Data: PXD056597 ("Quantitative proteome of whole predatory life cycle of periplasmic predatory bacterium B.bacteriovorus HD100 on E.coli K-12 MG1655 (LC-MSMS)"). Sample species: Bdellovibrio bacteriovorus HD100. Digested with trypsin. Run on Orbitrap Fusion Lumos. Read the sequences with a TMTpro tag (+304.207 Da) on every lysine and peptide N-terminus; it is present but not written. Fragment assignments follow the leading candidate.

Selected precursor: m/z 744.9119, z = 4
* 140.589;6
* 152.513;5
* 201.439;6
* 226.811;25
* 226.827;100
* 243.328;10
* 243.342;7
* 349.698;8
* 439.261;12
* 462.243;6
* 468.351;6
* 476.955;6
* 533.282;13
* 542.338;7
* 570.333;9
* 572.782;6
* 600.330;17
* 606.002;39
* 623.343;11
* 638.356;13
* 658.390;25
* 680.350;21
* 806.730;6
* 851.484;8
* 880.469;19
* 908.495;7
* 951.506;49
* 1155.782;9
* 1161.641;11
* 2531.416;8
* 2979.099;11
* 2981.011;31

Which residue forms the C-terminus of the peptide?
Arginine, i.e. R.

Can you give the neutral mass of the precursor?
It comes to 2975.618 Da, via (m/z − 1.00728) × 4.

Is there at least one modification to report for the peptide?
No, none.

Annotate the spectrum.
b3(2+) (349.70), b6(3+) (439.26), y3 (462.24), y4 (533.28), a2 (542.34), b2 (570.33), b11(3+) (606.00), b6(2+) (658.39), y5 (680.35), b10(2+) (851.48), y7 (880.47), b11(2+) (908.50), y8 (951.51), y10 (1161.64)

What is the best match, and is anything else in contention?
QHQQGKPTSTNPIASIFAWTR
Posterior probability: 99%
Also possible: n/a

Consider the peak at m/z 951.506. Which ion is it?
It is y8 at m/z 951.506: the last 8 residues (ASIFAWTR), charge 1+.

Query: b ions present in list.
b2, b3, b6, b10 and b11.